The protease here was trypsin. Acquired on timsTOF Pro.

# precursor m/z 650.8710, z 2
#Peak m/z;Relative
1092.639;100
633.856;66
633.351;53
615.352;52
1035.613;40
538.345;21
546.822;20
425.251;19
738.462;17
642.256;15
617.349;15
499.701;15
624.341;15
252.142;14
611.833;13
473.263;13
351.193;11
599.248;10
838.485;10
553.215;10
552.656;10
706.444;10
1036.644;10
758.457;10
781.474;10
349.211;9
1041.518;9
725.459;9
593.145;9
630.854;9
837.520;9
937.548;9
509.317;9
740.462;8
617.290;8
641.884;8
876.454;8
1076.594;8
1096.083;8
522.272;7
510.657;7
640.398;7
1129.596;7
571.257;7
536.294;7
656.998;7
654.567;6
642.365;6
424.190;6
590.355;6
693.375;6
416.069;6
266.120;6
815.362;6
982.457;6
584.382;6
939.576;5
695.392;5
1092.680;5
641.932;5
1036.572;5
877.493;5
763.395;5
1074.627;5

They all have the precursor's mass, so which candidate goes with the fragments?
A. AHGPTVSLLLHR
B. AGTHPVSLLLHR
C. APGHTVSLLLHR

A, which is AHGPTVSLLLHR. Matches among the b and y ions: 9 for A, 5 for B and 5 for C.

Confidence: 0.99
Fragment annotation: 425.251 y3; 538.345 y4; 738.462 y6; 837.520 y7; 1035.613 y9; 1092.639 y10; 546.822 y10^2; 615.352 y11^2; 266.120 b3; 763.395 b8; 509.317 y9-H2O^2; 1074.627 y10-H2O; 641.884 p-H2O^2; 642.365 p-NH3^2